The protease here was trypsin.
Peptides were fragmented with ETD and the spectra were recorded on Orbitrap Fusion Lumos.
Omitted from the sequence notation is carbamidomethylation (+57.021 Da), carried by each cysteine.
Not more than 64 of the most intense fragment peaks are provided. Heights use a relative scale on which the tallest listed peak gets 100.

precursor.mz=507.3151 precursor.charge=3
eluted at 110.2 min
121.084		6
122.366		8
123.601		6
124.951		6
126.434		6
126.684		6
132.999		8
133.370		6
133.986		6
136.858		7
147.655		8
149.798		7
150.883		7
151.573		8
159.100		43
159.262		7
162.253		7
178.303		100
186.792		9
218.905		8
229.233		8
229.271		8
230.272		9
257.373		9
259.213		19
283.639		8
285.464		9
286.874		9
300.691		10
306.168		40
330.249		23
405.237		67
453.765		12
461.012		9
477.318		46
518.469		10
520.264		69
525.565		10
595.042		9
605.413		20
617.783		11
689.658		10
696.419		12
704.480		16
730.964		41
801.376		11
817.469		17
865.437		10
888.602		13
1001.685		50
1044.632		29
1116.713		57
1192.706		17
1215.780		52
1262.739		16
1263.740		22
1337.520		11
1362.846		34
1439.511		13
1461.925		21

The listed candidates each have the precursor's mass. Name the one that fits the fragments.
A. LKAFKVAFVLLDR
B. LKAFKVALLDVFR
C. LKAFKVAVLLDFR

B - LKAFKVALLDVFR.

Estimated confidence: 99%
Assigned peaks: 159.100 = z1+; 259.213 = c2+; 306.168 = z2+; 330.249 = c3+; 405.237 = z3+; 477.318 = c4+; 520.264 = z4+; 605.413 = c5+; 704.480 = c6+; 817.469 = z7+; 888.602 = c8+; 1001.685 = c9+; 1044.632 = z9+; 1116.713 = c10+; 1192.706 = z10+H+; 1215.780 = c11+; 1262.739 = z11+; 1263.740 = z11+H+; 1362.846 = c12+